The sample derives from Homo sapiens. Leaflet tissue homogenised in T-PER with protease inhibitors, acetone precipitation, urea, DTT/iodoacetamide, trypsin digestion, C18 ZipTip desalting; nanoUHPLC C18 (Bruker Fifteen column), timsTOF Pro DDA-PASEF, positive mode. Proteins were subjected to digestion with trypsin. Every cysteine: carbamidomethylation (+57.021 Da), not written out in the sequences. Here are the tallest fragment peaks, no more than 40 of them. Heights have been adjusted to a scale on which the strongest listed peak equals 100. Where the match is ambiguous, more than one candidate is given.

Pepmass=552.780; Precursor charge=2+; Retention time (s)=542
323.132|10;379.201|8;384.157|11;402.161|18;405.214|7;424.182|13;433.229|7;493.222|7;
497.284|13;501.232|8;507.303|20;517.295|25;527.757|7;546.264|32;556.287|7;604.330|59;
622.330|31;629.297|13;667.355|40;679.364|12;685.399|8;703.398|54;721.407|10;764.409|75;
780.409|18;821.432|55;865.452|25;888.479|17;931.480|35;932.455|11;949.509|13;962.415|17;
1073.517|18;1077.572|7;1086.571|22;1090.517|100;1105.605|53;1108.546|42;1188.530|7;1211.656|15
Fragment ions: 402.161 [b4], 501.232 [b5], 517.295 [y5], 604.330 [y6], 703.398 [y7], 888.479 [y9]
Call: TDGQVSGEAIK (fairly confident, 90%)
PTMs: none
Monoisotopic mass: 1103.5459 Da
Intensity explained: 19%
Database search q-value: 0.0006
Neutral mass: 1103.545 Da